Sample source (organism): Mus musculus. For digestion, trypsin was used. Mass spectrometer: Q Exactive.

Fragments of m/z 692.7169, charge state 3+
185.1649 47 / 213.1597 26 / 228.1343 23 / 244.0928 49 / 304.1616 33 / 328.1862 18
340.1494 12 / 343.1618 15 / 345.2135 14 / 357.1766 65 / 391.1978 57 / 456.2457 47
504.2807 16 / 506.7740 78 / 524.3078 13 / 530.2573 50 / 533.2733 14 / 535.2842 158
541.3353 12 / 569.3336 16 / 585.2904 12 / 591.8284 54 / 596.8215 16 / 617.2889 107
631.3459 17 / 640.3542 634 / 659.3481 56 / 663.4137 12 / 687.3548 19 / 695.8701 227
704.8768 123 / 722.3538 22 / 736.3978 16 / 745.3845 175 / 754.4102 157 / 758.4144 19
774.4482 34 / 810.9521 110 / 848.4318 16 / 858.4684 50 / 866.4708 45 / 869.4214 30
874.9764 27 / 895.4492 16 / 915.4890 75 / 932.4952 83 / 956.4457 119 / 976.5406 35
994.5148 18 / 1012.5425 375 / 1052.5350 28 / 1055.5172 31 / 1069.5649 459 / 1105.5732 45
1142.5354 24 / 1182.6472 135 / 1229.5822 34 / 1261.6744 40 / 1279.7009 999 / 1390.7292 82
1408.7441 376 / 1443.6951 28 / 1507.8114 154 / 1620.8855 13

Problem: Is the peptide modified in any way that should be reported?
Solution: No, none.

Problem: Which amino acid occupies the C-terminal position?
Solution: Arginine (R)

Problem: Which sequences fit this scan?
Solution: LVDQLVEPLGPGIKSPEER (firm, 99%)

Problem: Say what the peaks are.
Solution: 304.1616 -> y2, 530.2573 -> y4, 617.2889 -> y5, 745.3845 -> y6, 858.4684 -> y7, 915.4890 -> y8, 1012.5425 -> y9, 506.7740 -> y9++, 1069.5649 -> y10, 535.2842 -> y10++, 1182.6472 -> y11, 591.8284 -> y11++, 1279.7009 -> y12, 640.3542 -> y12++, 1408.7441 -> y13, 704.8768 -> y13++, 1507.8114 -> y14, 754.4102 -> y14++, 1620.8855 -> y15, 810.9521 -> y15++, 874.9764 -> y16++, 932.4952 -> y17++, 213.1597 -> b2, 328.1862 -> b3, 456.2457 -> b4, 569.3336 -> b5, 1052.5350 -> y10-NH3, 631.3459 -> y12-H2O++, 1390.7292 -> y13-H2O, 695.8701 -> y13-H2O++, 866.4708 -> y16-NH3++, 185.1649 -> a2, 541.3353 -> a5, 244.0928 -> int DQ, 343.1618 -> int VDQ, 357.1766 -> int DQL